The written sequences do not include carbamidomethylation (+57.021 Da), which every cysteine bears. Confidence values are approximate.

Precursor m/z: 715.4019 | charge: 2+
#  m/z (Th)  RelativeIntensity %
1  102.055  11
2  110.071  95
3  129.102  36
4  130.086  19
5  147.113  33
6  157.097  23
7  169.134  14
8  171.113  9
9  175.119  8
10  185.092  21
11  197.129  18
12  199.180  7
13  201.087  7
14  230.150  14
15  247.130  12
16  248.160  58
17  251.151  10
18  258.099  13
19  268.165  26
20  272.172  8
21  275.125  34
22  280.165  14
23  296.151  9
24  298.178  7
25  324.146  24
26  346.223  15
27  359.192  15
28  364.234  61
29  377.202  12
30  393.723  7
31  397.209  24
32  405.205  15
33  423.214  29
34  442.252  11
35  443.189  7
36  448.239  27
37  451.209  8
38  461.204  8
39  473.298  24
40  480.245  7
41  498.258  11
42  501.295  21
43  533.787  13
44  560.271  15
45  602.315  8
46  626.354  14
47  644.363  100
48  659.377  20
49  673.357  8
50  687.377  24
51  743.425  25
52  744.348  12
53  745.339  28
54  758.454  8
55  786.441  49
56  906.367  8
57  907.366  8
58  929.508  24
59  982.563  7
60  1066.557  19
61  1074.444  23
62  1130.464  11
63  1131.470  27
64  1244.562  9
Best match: ILHHWVPVAETK
Assignment confidence: 99%
Chemical formula: C68H104N18O16
Order taken from the database: none
Labelled peaks: 102.055 Imm-E, 110.071 Imm-H, 129.102 y(1)-18, 130.086 y(1)-17, 147.113 y(1), 169.134 int(VP-28), 171.113 int(VA), 197.129 int(VP), 199.180 a(2), 201.087 int(AE), 230.150 y(2)-18, 247.130 int(HH-28), 248.160 y(2), 251.151 int(LH), 268.165 int(PVA), 275.125 int(HH), 296.151 int(HW-28), 324.146 int(HW), 346.223 b(3)-18, 359.192 y(3)-18, 364.234 b(3), 377.202 y(3), 393.723 b(6)^2, 397.209 int(PVAE), 423.214 int(HWV), 442.252 b(7)^2, 448.239 y(4), 461.204 int(HHW), 473.298 a(4), 498.258 int(PVAET), 501.295 b(4), 533.787 y(9)^2, 560.271 int(HHWV), 602.315 y(10)^2, 626.354 y(6)-18, 644.363 y(6), 659.377 a(5), 687.377 b(5), 743.425 y(7), 786.441 b(6), 929.508 y(8), 982.563 b(8), 1066.557 y(9)

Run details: The sample: run type: standard. The data were collected using HCD fragmentation. Origin: chemical peptide synthesis.